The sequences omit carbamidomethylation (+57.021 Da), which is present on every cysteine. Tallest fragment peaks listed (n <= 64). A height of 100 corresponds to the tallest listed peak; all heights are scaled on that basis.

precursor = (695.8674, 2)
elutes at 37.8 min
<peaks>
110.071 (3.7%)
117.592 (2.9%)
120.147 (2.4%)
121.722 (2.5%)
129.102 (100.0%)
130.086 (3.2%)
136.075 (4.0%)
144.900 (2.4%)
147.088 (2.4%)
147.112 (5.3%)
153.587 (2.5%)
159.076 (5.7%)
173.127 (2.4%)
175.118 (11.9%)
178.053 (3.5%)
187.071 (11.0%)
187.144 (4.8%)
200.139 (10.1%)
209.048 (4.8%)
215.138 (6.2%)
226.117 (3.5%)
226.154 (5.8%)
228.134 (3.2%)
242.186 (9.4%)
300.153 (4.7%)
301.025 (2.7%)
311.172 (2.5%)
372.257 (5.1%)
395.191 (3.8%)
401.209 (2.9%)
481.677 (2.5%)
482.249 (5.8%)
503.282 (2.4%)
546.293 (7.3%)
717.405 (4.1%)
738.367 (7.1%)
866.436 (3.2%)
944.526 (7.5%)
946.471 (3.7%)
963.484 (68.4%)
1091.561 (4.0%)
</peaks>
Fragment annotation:
136.075 immonium Y
159.076 a2
175.118 y1
187.071 b2
300.153 b3
482.249 y8 2+
546.293 y9 2+
738.367 y6
866.436 y7
946.471 y8-NH3
963.484 y8
1091.561 y9
Peptide candidates: {"DALKPQGYTLER": "99%"}
Molecular formula: C61H99N17O20; Calculated monoisotopic mass: 1389.7252 Da; Matched intensity: 39%; Organism: Nitrospira moscoviensis; Observed mass: 1389.720 Da

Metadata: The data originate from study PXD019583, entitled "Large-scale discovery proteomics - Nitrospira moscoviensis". Derived from Nitrospira moscoviensis. Experimental condition: run type: fraction series; strain: M-1; genome: NZ_CP011801.1; material: cells; medium: NOB mineral salts medium with nitrite; setting: membrane bioreactor, steady state; extract: soluble protein fraction, high pH reversed-phase fractionated; fraction: high pH fraction 3. Peptides were produced with trypsin as the protease. The spectra were recorded on Q Exactive.